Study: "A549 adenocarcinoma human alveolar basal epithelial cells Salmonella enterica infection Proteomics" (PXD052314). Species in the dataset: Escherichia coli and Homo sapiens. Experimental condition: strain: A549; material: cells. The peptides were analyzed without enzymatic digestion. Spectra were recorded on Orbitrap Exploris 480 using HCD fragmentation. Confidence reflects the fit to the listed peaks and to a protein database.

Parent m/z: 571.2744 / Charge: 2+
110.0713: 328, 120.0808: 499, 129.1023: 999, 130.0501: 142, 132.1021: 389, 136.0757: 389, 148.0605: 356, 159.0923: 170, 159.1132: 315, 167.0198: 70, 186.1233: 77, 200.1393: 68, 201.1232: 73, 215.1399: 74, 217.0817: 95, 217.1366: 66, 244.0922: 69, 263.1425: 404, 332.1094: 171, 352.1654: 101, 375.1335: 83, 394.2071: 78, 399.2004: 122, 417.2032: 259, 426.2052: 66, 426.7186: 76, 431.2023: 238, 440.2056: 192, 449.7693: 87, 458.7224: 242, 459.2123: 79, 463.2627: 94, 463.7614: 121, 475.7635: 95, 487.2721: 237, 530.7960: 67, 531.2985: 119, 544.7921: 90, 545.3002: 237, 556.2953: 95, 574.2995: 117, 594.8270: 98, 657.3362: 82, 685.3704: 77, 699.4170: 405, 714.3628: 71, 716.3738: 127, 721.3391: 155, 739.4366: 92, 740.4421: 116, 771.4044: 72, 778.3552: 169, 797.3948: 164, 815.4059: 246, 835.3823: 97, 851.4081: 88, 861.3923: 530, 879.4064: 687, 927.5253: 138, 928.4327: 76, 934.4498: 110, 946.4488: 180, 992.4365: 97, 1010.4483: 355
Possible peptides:
1) KGMGLSM(+15.99)GTMI (secure, 99%)
Molecular formula: C46H84N12O15S3
Calculated monoisotopic mass: 1140.5341 Da
Precursor mass error: +0.1 ppm
Share of listed intensity explained: 38%
Backbone bonds with an ion: 7 of 10
Protein: Proteasome subunit beta type-5 (PSMB5, P28074)
Organism: Homo sapiens
Annotation:
110.0713: 328 = ?, 120.0808: 499 = ?, 129.1023: 999 = ?, 130.0501: 142 = ?, 132.1021: 389 = y1, 136.0757: 389 = ?, 148.0605: 356 = ?, 159.0923: 170 = ?, 159.1132: 315 = ?, 167.0198: 70 = ?, 186.1233: 77 = b2, 200.1393: 68 = ?, 201.1232: 73 = ?, 215.1399: 74 = ?, 217.0817: 95 = ?, 217.1366: 66 = ?, 244.0922: 69 = ?, 263.1425: 404 = y2, 332.1094: 171 = ?, 352.1654: 101 = b7-H2O^2, 375.1335: 83 = ?, 394.2071: 78 = ?, 399.2004: 122 = ?, 417.2032: 259 = ?, 426.2052: 66 = ?, 426.7186: 76 = ?, 431.2023: 238 = b9-H2O^2, 440.2056: 192 = b9^2, 449.7693: 87 = ?, 458.7224: 242 = ?, 459.2123: 79 = ?, 463.2627: 94 = ?, 463.7614: 121 = ?, 475.7635: 95 = ?, 487.2721: 237 = b5, 530.7960: 67 = ?, 531.2985: 119 = ?, 544.7921: 90 = ?, 545.3002: 237 = ?, 556.2953: 95 = b6-H2O, 574.2995: 117 = b6, 594.8270: 98 = ?, 657.3362: 82 = b7-CH4SO, 685.3704: 77 = ?, 699.4170: 405 = ?, 714.3628: 71 = b8-CH4SO, 716.3738: 127 = ?, 721.3391: 155 = b7, 739.4366: 92 = ?, 740.4421: 116 = ?, 771.4044: 72 = ?, 778.3552: 169 = b8, 797.3948: 164 = ?, 815.4059: 246 = b9-CH4SO, 835.3823: 97 = ?, 851.4081: 88 = a9, 861.3923: 530 = b9-H2O, 879.4064: 687 = b9, 927.5253: 138 = ?, 928.4327: 76 = ?, 934.4498: 110 = ?, 946.4488: 180 = b10-CH4SO, 992.4365: 97 = b10-H2O, 1010.4483: 355 = b10